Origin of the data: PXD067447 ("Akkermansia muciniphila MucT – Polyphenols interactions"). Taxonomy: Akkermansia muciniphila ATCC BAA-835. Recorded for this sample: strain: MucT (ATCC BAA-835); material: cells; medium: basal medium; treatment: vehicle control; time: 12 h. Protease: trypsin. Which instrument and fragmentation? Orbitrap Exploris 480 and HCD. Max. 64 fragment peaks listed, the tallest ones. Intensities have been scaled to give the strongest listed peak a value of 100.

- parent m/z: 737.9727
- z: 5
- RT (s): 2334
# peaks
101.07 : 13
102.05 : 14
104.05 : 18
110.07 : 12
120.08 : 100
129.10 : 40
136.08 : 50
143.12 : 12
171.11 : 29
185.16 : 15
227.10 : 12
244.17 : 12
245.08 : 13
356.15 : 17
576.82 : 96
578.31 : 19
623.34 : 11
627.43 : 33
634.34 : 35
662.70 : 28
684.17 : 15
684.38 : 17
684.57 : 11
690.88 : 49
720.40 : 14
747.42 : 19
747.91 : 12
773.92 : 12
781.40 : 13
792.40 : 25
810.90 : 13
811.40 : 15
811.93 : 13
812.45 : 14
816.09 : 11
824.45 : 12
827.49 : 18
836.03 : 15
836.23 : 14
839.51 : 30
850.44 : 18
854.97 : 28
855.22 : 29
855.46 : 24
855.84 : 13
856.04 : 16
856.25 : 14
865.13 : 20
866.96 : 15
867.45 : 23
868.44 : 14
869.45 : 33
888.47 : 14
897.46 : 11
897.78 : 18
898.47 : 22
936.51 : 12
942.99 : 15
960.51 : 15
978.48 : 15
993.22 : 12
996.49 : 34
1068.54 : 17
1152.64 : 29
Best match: LGMHLAGTSQPEESISYFDEILDPSEPDPVRKK (prob. 90%)
PTMs: none | Molecular formula: C162H253N41O55S | Error: +7.9 ppm | Cleavages seen: 13 of 32 | Species: Akkermansia muciniphila | Precursor neutral mass: 3684.827 Da | Order taken from the database: L1-G2, M3-A6, G7-T8, P11-Y17, D19-E20, P24-E26, P27-D28, P29-K33
Fragment annotation:
101.07,imm Q
102.05,imm E
104.05,imm M
110.07,imm H
120.08,imm F
129.10,y1-H2O+
136.08,imm Y
143.12,a2+
171.11,b2+
227.10,int. PE
245.08,int. DE
356.15,int. PEE
576.82,y10++
623.34,b6+
627.43,y5+
634.34,y11++
690.88,y12++
747.42,y13++
781.40,b8+
839.51,y7+
868.44,b9+
869.45,y15++
942.99,y16++
978.48,b10-H2O+
996.49,b10+
1152.64,y10+